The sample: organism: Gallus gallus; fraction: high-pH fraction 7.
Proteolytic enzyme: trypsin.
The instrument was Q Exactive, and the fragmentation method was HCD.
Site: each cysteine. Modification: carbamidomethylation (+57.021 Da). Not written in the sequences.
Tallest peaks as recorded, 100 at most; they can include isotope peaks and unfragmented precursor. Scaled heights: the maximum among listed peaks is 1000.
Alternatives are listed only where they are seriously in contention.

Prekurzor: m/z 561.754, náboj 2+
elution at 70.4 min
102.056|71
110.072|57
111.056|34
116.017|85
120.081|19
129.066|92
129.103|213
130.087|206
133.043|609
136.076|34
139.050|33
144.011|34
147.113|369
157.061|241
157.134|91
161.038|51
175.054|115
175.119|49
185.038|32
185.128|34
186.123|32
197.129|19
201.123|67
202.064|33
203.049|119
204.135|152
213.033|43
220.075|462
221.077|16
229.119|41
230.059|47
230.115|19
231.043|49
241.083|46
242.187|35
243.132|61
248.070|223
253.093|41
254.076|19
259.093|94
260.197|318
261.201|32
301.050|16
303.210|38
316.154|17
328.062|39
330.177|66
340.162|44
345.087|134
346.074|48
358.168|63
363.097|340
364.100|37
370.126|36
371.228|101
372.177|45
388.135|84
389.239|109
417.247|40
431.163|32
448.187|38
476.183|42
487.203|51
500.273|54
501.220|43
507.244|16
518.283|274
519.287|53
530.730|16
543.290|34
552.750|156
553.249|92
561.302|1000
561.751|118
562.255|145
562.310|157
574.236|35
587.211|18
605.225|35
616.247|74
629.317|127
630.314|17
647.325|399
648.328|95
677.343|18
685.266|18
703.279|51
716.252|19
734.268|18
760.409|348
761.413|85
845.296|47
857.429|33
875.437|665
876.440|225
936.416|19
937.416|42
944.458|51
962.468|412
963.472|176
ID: CSDLEEELK
How sure: high
Other candidates: none
Molecular formula: C45H75N11O20S | Theoretical neutral mass: 1121.4911 Da | Bond coverage: 8 of 8 | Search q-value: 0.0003 | Source protein: Tropomyosin 4 (TPM4, A0A8V1AIH7) | Protein positions: 164-172 | Stretches of unproven order: none
Assigned peaks: 102.06 (immonium E) | 129.10 (y1-H2O) | 130.09 (y1-NH3) | 133.04 (a1) | 147.11 (y1) | 201.12 (int(DL-CO)) | 220.08 (a2) | 221.08 (a2 13C) | 229.12 (int(DL)) | 230.06 (b2-H2O) | 241.08 (int(EE-H2O)) | 242.19 (y2-H2O) | 243.13 (int(LE)) | 248.07 (b2) | 259.09 (int(EE)) | 260.20 (y2) | 261.20 (y2 13C) | 345.09 (b3-H2O) | 363.10 (b3) | 364.10 (b3 13C) | 370.13 (int(EEE-H2O)) | 371.23 (y3-H2O) | 372.18 (int(LEE)) | 388.14 (int(EEE)) | 389.24 (y3) | 448.19 (a4) | 476.18 (b4) | 487.20 (int(DLEE)) | 500.27 (y4-H2O) | 501.22 (int(LEEE)) | 518.28 (y4) | 519.29 (y4 13C) | 552.75 (prec-H2O^2) | 553.25 (prec-H2O^2 13C) | 561.75 (prec^2) | 562.26 (prec^2 13C) | 587.21 (b5-H2O) | 605.23 (b5) | 629.32 (y5-H2O) | 647.33 (y5) | 648.33 (y5 13C) | 716.25 (b6-H2O) | 734.27 (b6) | 760.41 (y6) | 761.41 (y6 13C) | 845.30 (b7-H2O) | 857.43 (y7-H2O) | 875.44 (y7) | 876.44 (y7 13C) | 944.46 (y8-H2O) | 962.47 (y8) | 963.47 (y8 13C)